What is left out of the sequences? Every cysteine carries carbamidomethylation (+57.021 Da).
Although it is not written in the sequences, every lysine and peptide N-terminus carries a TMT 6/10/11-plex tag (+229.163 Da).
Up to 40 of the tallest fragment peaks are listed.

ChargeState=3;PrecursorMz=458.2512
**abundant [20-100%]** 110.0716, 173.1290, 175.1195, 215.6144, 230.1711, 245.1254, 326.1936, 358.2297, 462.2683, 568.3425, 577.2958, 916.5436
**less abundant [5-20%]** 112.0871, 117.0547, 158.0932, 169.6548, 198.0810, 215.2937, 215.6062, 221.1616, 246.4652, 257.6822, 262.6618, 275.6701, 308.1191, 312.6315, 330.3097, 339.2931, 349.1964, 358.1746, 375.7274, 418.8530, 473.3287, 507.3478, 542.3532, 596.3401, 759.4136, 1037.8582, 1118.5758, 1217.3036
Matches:
- QTHTVDSLSR, very strong, 99%
Modified residues: only the fixed ones
Calculated monoisotopic mass: 1371.7309 Da
Share of listed intensity explained: 50%
Bond coverage: 6 of 9
Measured neutral mass: 1371.732 Da
Order not fixed by the main ion series: T2-H3, S7-S9
What each peak is: y1+ +R 175.1195; y4+ +SLS 462.2683; y5+ +D 577.2958; b1+ +Q 358.2297; b3+ +TH 596.3401; b4++ +T 349.1964; y1-NH3+ 158.0932; y2-NH3+ 245.1254; a3+ 568.3425; imm(H) 110.0716; imm(R-NH3) 112.0871; tag ion 230.1711

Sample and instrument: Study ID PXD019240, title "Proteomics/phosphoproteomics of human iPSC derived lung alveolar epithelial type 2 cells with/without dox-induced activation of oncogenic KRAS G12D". Sample from Homo sapiens. Recorded for this sample: strain: iPSC line with NKX2-1 GFP and SFTPC tdTomato reporters; material: iPSC-derived alveolar epithelial type 2 cells; genotype: doxycycline-inducible KRAS G12D in AAVS1; extract: whole proteome; tmt mix: doxycycline vs vehicle. Protein digestion was performed with trypsin. The mass spectrometer used for acquisition was Q Exactive HF-X. Where isotope peaks gave a fragment's charge, it was converted to its singly charged m/z.